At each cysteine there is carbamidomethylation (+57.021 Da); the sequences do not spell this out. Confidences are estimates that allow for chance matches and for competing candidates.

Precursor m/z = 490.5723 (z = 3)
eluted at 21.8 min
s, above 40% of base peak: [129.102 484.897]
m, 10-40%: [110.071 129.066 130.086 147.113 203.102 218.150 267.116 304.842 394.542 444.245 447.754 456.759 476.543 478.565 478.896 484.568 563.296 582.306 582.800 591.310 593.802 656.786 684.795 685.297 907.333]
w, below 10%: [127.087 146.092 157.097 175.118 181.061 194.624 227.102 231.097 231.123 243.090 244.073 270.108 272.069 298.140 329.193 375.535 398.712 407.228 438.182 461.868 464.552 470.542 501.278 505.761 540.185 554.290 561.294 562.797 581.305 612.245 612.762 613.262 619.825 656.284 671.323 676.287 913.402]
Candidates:
1. QCGPDVGRPDRGR: almost certain, 99%
Calculated mass: 1468.6953 Da
Mass error: -0.2 ppm
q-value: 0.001
Source protein: Transgelin (TAGLN, Q01995)
Protein positions: 37-49
Organism: Homo sapiens
Neutral mass: 1468.695 Da
Termini: one end was not made by the enzyme
Order not fixed by the main ion series: P4-D5, G7-D10, R11-G12
What each peak is: y(1) +R = 175.118, y(3)^2+ +RG = 194.624, y(7)^2+ = 407.228, y(8)^2+ +V = 456.759, y(10)^2+ +PD = 562.797, y(10)^3+ = 375.535, y(11)^2+ +G = 591.310, y(11)^3+ = 394.542, y(12)^2+ +C = 671.323, y(5)-18 = 582.306, y(7)-17^2+ = 398.712, y(8)-18^2+ = 447.754, y(9)-17^2+ = 505.761, y(10)-17^2+ = 554.290, y(11)-17^2+ = 582.800, b(2)-17 = 272.069, b(5)-18 = 540.185, p-18^3+ = 484.568, p-17^3+ = 484.897, internal GPD = 270.108, y(10)^2+ isotope = 563.296

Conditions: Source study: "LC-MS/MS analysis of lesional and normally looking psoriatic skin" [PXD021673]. Organism: Homo sapiens. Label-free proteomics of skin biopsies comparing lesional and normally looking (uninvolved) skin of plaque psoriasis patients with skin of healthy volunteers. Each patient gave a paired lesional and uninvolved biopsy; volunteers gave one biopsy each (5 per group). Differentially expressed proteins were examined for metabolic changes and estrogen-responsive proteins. The sample: material: healthy skin; clinical group: healthy volunteer. Digestion enzyme: trypsin. Fragment spectra were generated by HCD and measured on Q Exactive.